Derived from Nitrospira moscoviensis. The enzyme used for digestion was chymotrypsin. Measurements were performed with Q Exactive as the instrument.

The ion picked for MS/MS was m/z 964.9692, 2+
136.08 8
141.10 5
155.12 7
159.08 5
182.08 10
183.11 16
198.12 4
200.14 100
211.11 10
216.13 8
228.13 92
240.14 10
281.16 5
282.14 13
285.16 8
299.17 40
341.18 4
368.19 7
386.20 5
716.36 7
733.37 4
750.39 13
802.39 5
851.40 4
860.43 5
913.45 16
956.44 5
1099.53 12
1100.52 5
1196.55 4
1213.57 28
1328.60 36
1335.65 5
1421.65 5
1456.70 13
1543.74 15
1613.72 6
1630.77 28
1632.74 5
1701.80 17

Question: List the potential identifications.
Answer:
* NLASSKDNWYRGAQGVY: 99%

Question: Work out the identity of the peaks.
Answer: 136.08 -> Y immonium, 159.08 -> int(AS), 182.08 -> y1, 198.12 -> int(SK-H2O), 200.14 -> a2, 211.11 -> b2-NH3, 216.13 -> int(SK), 228.13 -> b2, 282.14 -> b3-NH3, 285.16 -> int(QGV), 299.17 -> b3, 368.19 -> b4-H2O, 386.20 -> b4, 716.36 -> b7, 733.37 -> y7-NH3, 750.39 -> y7, 851.40 -> y15++, 913.45 -> y8, 956.44 -> prec-NH3++, 1099.53 -> y9, 1196.55 -> y10-NH3, 1213.57 -> y10, 1328.60 -> y11, 1335.65 -> b11, 1456.70 -> y12, 1543.74 -> y13, 1613.72 -> y14-NH3, 1630.77 -> y14, 1701.80 -> y15

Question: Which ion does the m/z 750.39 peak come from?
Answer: That's y7 at m/z 750.39, in other words the last 7 residues (RGAQGVY), charge 1+.